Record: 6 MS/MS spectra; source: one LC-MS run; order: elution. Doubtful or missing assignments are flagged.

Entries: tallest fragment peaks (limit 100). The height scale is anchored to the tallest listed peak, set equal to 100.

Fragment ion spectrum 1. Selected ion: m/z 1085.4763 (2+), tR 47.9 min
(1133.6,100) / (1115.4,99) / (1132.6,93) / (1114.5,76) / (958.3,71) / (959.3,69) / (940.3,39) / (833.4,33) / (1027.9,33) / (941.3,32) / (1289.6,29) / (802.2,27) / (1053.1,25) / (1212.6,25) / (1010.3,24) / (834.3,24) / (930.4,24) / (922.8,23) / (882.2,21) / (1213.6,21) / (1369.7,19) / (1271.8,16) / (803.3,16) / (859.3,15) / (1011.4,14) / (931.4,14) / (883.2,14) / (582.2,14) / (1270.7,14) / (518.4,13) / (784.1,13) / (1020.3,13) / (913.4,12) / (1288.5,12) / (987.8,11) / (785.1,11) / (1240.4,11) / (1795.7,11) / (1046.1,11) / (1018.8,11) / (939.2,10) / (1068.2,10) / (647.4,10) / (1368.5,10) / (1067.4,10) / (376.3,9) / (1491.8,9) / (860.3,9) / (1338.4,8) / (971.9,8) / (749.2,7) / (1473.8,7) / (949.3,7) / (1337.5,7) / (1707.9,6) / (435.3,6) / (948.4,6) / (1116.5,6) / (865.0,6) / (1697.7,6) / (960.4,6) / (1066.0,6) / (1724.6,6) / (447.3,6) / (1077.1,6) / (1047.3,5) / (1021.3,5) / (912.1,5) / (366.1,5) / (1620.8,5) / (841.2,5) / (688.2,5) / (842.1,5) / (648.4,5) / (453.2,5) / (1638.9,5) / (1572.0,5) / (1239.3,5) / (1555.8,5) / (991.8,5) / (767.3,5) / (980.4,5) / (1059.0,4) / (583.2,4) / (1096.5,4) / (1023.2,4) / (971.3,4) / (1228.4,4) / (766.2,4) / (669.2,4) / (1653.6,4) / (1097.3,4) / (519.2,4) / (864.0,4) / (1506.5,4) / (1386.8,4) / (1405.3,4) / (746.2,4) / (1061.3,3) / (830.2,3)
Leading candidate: [Acetyl]-ADHSFSDGVPS[Phospho]DSVEAAK[TMT6plex] (confidence 0.65); [Acetyl]-ADHSFSDGVPSDS[Phospho]VEAAK[TMT6plex] (confidence 0.25)
The site of the modification is ambiguous.
Interpreted peaks (best match): 1115.4 [y8] | 1114.5 [y9-H3PO4] | 958.3 [b9] | 940.3 [b9-H2O] | 833.4 [y6] | 802.2 [b7] | 1212.6 [y9] | 930.4 [a9 or y7-H2O] | 803.3 [b7 isotope] | 859.3 [b8 or y14 2+] | 582.2 [b5-H2O] | 1270.7 [y11-H3PO4] | 518.4 [y3] | 784.1 [b7-H2O] | 647.4 [y4] | 1368.5 [y11] | 376.3 [y1] | 971.9 [y16 2+] | 1337.5 [b12] | 948.4 [y7] | 1116.5 [y8 isotope] | 447.3 [y2] | 366.1 [b3] | 841.2 [b8-H2O] | 648.4 [y4 isotope] | 453.2 [b4] | 1239.3 [b12-H3PO4] | 669.2 [b6-H2O] | 519.2 [y3 isotope]

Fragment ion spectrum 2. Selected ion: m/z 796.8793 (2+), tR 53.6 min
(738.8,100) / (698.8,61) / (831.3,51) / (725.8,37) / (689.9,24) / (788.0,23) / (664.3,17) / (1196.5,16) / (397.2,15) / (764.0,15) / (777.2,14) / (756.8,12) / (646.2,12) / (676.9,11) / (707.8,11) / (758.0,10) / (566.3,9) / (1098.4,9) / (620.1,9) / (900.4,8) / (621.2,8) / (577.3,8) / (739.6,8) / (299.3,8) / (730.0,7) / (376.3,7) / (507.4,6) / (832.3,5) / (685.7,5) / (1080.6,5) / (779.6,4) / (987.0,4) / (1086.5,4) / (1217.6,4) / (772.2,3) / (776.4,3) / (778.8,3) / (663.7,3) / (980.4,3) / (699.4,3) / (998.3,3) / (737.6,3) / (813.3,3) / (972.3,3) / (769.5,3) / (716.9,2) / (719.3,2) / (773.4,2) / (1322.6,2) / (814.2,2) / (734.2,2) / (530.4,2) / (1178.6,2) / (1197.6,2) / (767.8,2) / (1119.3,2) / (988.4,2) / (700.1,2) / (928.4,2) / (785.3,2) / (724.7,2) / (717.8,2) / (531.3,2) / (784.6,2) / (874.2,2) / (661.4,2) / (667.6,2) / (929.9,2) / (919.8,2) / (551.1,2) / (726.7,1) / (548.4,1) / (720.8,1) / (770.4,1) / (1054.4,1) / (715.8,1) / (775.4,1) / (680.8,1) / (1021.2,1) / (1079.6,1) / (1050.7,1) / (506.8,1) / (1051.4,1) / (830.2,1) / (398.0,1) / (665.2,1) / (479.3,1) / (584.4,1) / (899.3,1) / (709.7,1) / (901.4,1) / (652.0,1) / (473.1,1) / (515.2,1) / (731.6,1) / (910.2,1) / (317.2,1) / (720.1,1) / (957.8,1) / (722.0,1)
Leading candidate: [TMT6plex]-S[Phospho]PTS[Phospho]PLNMK[TMT6plex] (confidence 0.95)
Intensity explained: 28%
Residues the ladder does not order: P2-T3, P5-L6
Interpreted peaks: 831.3 [y5] | 788.0 [prec-H2O 2+] | 664.3 [b4-H3PO4] | 1196.5 [y8] | 397.2 [b1] | 1098.4 [y8-H3PO4] | 900.4 [y6-H3PO4] | 577.3 [b3-H2O] | 376.3 [y1] | 507.4 [y2] | 832.3 [y5 isotope] | 1086.5 [b7] | 1217.6 [b8] | 980.4 [y6-H2O] | 998.3 [y6] | 972.3 [b6] | 1197.6 [y8 isotope] | 988.4 [b7-H3PO4] | 665.2 [b4-H3PO4 isotope] | 901.4 [y6-H3PO4 isotope]

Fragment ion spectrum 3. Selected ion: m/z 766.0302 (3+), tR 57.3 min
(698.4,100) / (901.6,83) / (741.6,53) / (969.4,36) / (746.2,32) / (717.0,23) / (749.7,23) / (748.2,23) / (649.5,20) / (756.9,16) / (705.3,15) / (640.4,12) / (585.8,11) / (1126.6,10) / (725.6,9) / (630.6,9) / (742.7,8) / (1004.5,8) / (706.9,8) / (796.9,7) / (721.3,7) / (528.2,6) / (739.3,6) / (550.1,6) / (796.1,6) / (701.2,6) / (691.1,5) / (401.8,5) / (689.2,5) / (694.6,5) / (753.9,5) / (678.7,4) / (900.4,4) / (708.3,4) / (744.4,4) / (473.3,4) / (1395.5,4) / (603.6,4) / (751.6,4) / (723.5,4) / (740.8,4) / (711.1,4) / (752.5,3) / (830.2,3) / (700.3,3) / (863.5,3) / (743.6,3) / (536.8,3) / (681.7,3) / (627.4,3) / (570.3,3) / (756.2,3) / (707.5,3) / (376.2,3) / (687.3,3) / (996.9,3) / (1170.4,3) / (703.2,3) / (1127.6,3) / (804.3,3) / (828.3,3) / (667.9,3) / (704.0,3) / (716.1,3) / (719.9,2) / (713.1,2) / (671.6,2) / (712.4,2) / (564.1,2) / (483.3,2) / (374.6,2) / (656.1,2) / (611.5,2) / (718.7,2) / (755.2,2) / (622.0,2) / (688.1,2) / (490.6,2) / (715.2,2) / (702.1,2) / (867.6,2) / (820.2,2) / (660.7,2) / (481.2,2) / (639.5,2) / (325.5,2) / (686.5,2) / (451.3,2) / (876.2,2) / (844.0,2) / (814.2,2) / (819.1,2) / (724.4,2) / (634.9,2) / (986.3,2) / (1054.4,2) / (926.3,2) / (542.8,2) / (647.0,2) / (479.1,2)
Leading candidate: [TMT6plex]-SSSTLPVPQPSS[Phospho]APPT[Phospho]PTR (confidence 0.60); [TMT6plex]-SSSTLPVPQPSS[Phospho]APPTPT[Phospho]R (confidence 0.15); [TMT6plex]-SSSTLPVPQPS[Phospho]SAPPT[Phospho]PTR (confidence 0.15)
The site of the modification is ambiguous.
Interpreted peaks (best match): 698.4 [y12 2+] | 901.6 [b7] | 969.4 [y8-NH3] | 748.2 [y6] | 649.5 [y12-H3PO4 2+ or y11 2+] | 705.3 [b5] | 585.8 [y10 2+] | 1126.6 [b9] | 725.6 [b13-H3PO4 2+] | 721.3 [y7-H3PO4] | 1395.5 [y12] | 376.2 [a2] | 687.3 [b5-H2O] | 1170.4 [y10] | 1127.6 [b9 isotope]

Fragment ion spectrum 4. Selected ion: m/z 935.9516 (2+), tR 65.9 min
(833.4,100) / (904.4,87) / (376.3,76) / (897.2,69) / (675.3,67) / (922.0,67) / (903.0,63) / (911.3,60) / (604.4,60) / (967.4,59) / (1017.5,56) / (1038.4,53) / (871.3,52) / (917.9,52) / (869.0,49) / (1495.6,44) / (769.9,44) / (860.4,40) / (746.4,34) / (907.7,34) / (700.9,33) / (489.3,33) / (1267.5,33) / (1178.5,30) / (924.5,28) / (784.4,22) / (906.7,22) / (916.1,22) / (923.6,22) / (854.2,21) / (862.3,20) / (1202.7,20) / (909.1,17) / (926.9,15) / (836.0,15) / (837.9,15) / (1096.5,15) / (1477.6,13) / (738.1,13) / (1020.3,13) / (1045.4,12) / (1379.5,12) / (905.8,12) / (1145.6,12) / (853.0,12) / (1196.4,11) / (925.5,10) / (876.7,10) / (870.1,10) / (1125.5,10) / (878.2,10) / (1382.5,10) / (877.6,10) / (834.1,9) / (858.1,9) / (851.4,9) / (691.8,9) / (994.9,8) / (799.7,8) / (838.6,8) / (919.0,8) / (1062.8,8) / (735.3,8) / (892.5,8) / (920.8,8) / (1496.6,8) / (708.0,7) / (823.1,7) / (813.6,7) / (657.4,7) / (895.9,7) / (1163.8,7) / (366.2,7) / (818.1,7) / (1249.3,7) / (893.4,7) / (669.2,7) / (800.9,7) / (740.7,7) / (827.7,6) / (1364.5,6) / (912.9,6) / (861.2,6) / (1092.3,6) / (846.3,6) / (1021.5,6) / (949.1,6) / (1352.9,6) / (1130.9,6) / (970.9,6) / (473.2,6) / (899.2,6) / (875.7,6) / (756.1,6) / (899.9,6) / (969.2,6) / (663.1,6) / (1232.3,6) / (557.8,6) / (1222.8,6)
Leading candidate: [Acetyl]-SSSS[Phospho]PTGQIASAADIK[TMT6plex] (confidence 0.95)
Intensity explained: 49%
Residues the ladder does not order: P5-T6
Interpreted peaks: 833.4 [y6] | 904.4 [y7] | 376.3 [y1] | 675.3 [y4] | 604.4 [y3] | 967.4 [b9] | 1017.5 [y8] | 1038.4 [b10] | 871.3 [y15 2+] | 1495.6 [b15] | 746.4 [y5] | 700.9 [y12 2+] | 489.3 [y2] | 1267.5 [b13] | 1178.5 [b12-H2O] | 784.4 [y13 2+] | 854.2 [b8] | 1202.7 [y10] | 926.9 [prec-H2O 2+] | 1477.6 [b15-H2O] | 1020.3 [b10-H2O] | 1145.6 [y9] | 1196.4 [b12] | 1125.5 [b11] | 1382.5 [b14] | 1496.6 [b15 isotope] | 657.4 [y4-H2O] | 669.2 [b6] | 1364.5 [b14-H2O] | 1021.5 [b10-H2O isotope] | 756.1 [b8-H3PO4]

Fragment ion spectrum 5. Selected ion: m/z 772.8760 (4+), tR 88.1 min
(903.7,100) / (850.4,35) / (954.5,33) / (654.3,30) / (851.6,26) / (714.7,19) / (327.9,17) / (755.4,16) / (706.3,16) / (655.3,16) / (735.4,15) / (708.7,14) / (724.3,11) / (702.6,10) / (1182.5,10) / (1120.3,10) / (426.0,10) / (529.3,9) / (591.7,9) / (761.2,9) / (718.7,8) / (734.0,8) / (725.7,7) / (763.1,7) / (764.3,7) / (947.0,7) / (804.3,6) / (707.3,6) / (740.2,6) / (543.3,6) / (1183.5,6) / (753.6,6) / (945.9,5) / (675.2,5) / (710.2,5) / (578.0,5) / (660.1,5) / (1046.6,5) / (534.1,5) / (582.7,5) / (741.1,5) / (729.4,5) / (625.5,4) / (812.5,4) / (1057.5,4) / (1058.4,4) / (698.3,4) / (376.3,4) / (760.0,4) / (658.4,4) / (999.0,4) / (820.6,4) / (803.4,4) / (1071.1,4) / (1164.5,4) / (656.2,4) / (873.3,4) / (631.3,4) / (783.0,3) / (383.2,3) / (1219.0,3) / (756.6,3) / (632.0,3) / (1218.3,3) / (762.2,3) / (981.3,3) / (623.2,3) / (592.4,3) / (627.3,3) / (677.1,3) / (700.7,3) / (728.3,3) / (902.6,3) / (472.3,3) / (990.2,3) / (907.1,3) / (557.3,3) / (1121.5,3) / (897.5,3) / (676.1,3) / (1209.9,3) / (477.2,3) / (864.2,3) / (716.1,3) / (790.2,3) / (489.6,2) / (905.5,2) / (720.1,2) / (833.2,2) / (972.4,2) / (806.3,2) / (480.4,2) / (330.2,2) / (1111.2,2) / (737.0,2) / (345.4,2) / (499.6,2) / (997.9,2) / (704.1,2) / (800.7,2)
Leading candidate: [TMT6plex]-TYET[Phospho]PPPSPGLDPTFSNQPVPPDAVR (confidence 0.50); [TMT6plex]-TYETPPPS[Phospho]PGLDPTFSNQPVPPDAVR (confidence 0.45)
The site of the modification is ambiguous.
Interpreted peaks (best match): 850.4 [y8] | 954.5 [y18 2+] | 654.3 [y6] | 714.7 [y13 2+] | 706.3 [b4-H3PO4] | 655.3 [y6 isotope] | 735.4 [y7-H2O] | 1182.5 [b8] | 1120.3 [b18 2+] | 426.0 [y8 2+] | 591.7 [b8 2+ or b9-H3PO4 2+] | 734.0 [b12-H3PO4 2+] | 804.3 [b4] | 707.3 [b4-H3PO4 isotope] | 1183.5 [b8 isotope] | 803.4 [b5-H3PO4] | 623.2 [b3] | 557.3 [y5]

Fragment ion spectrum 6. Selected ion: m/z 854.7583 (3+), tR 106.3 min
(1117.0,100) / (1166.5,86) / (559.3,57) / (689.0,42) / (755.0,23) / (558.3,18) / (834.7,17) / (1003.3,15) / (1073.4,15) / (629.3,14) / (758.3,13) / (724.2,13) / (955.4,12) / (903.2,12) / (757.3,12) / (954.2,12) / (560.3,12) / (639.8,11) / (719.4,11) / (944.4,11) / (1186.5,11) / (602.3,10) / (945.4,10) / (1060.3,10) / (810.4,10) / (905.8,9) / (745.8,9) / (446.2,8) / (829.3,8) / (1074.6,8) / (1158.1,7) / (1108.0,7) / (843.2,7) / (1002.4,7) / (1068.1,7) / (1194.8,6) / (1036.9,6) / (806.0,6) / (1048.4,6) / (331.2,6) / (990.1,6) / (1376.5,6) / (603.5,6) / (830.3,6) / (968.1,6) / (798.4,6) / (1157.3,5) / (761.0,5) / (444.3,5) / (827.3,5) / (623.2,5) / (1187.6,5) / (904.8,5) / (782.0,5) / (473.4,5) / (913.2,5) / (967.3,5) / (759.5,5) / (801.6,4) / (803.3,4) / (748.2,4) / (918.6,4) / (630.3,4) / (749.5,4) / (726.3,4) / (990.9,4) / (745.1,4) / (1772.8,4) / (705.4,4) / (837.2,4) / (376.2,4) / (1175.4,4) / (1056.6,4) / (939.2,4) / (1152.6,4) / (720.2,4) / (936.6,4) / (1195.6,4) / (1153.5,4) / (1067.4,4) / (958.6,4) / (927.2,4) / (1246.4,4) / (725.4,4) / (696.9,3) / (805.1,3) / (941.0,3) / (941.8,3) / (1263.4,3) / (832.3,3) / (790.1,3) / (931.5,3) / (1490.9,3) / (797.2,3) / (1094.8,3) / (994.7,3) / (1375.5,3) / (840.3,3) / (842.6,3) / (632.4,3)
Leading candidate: [TMT6plex]-SEIPS[Phospho]PQSQLLEDAEANLVGR (confidence 0.55); [TMT6plex]-SEIPSPQS[Phospho]QLLEDAEANLVGR (confidence 0.40)
The site of the modification is ambiguous.
Interpreted peaks (best match): 1117.0 [b18 2+ or b19-H3PO4 2+] | 1166.5 [b19 2+] | 559.3 [b3] | 689.0 [b10 2+] | 558.3 [y5] | 1003.3 [b16 2+] | 1073.4 [y10] | 629.3 [y6] | 758.3 [y7] | 903.2 [b14 2+] | 954.2 [b16-H3PO4 2+ or y17 2+] | 560.3 [b3 isotope] | 639.8 [b10-H3PO4 2+] | 944.4 [y9] | 1186.5 [y11] | 1060.3 [b17 2+] | 745.8 [b11 2+] | 446.2 [b2] | 829.3 [y8] | 1002.4 [y18 2+] | 1048.4 [b7] | 331.2 [y3] | 1376.5 [b10] | 761.0 [b12-H3PO4 2+] | 444.3 [y4] | 1187.6 [y11 isotope] | 967.3 [b15 2+] | 759.5 [y7 isotope] | 630.3 [y6 isotope] | 1263.4 [b9]

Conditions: The sample analysed here came from Homo sapiens. Conditions of this sample: strain: HEK293T; material: cells; extract: phosphopeptide enrichment (Fe-NTA); fraction: 4. Digest: trypsin. Spectra were acquired by CID fragmentation; the instrument was Orbitrap Fusion Lumos. Expect fragment mass errors of up to 0.5 m/z.